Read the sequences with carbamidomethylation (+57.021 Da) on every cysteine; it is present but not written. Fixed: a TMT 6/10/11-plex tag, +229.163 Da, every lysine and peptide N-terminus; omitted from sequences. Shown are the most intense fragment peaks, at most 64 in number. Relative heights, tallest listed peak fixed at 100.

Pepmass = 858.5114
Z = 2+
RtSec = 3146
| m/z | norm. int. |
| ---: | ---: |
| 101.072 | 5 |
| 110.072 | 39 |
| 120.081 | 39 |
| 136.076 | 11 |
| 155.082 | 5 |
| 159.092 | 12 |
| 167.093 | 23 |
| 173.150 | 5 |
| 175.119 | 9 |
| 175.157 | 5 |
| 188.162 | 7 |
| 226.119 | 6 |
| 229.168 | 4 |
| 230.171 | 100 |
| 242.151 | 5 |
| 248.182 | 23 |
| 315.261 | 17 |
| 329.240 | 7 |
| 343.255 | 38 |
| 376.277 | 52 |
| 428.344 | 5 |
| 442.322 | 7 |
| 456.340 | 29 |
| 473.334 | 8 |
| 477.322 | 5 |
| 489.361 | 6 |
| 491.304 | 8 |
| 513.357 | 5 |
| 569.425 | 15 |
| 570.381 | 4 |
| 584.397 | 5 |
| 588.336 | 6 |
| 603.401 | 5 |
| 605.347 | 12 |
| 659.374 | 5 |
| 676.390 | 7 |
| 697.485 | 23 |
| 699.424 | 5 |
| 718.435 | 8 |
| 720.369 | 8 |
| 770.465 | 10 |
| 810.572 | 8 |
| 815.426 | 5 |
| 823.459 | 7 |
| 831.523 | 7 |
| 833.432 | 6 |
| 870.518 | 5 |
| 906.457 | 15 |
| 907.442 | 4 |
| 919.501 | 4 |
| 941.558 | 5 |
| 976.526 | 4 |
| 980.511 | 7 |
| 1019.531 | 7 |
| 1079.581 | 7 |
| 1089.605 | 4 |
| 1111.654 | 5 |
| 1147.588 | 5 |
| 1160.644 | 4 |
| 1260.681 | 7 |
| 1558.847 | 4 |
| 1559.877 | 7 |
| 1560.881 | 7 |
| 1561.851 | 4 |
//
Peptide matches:
- LIIQIWDNDK (confidence 0.99)
PTMs: only the fixed ones | Calculated monoisotopic mass: 1715.0024 Da | Explained intensity: 49% | Cleavages seen: 9 of 9 | Protein: Myoferlin (MYOF, Q9NZM1) | Protein's organism: Homo sapiens | Precursor neutral mass: 1715.008 Da | Order not shown by the fragments: none
Assignments:
* 376.277 = y1
* 491.304 = y2
* 605.347 = y3
* 720.369 = y4
* 906.457 = y5
* 1019.531 = y6
* 1147.588 = y7
* 1260.681 = y8
* 343.255 = b1
* 456.340 = b2
* 569.425 = b3
* 697.485 = b4
* 810.572 = b5
* 315.261 = a1
* 428.344 = a2
* 101.072 = Imm-Q
* 159.092 = Imm-W
* 230.171 = whole tag

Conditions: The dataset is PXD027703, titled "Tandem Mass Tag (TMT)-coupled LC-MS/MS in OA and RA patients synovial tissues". The sample analysed here came from Homo sapiens. Experimental condition: run type: fraction series; material: synovial tissue; mixed groups: rheumatoid arthritis pools and osteoarthritis pools; extract: high pH reversed-phase peptide fraction. Digest: trypsin. Spectra were recorded on Q Exactive using HCD fragmentation.